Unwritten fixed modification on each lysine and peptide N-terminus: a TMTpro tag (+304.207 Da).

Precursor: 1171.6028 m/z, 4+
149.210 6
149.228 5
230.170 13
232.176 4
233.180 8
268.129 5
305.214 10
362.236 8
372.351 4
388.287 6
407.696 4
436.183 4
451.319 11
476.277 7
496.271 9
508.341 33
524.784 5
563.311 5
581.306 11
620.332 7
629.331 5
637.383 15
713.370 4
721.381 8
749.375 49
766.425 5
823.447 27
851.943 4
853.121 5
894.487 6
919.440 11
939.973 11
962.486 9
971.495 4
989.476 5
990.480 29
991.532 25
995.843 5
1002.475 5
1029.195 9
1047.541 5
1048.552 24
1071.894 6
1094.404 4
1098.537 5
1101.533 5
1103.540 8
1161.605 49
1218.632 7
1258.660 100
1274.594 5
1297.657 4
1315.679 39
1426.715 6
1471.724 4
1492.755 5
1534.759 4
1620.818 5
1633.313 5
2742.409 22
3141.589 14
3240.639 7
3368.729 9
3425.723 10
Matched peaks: none
Ranking: not identified

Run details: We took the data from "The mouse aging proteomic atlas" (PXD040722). The sample material stems from Mus musculus. Recorded for this sample: strain: C57BL/6J; genotype: wild type; mixed in run: ages 6, 15, 24 and 30 months. Proteolysis was carried out with trypsin. The peptides were measured on Orbitrap Fusion Lumos.